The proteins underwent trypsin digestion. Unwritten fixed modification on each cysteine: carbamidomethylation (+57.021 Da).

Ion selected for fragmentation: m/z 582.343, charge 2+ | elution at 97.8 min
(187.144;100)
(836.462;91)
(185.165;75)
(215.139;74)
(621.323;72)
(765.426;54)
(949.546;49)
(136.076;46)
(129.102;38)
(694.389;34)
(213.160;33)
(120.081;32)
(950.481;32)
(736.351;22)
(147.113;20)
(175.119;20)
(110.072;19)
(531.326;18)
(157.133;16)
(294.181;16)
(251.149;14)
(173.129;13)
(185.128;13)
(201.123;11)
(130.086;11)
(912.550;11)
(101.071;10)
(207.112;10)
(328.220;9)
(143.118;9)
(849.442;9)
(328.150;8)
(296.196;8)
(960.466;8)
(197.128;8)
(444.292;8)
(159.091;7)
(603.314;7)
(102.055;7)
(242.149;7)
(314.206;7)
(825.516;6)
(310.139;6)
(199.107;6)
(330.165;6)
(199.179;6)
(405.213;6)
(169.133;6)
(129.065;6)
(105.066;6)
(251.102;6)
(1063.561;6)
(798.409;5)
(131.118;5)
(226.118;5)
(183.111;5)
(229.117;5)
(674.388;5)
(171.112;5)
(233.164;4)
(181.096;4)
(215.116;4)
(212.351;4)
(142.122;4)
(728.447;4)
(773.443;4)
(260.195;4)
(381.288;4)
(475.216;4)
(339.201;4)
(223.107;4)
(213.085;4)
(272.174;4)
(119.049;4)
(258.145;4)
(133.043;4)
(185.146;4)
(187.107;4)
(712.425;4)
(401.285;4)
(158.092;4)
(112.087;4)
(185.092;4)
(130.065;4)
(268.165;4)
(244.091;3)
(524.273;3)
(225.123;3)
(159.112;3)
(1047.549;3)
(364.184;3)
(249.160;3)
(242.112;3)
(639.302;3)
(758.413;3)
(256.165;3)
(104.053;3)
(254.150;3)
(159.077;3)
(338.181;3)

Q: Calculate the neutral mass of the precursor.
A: The expression (m/z − 1.00728) × 2 evaluates to 1162.671 Da.

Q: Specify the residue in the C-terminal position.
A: Arginine, symbol R.

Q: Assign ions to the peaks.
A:
| m/z | ion |
|---|---|
| 112.087 | Imm-R-NH3 |
| 136.076 | Imm-Y |
| 158.092 | y1-NH3 |
| 175.119 | y1 |
| 187.144 | a2 |
| 197.128 | b2-H2O |
| 215.139 | b2 |
| 256.165 | int(IAA) |
| 328.220 | b3 |
| 444.292 | y4 |
| 531.326 | y5 |
| 694.389 | y6 |
| 765.426 | y7 |
| 836.462 | y8 |
| 949.546 | y9 |

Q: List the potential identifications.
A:
- TLIAAYSGVLR - almost certain
Likely co-fragmented peptide: LHSPVIDLLR (2+, m/z 581.85): b2 251.149, b3 338.181, y3 401.285, y7 825.516, y8 912.550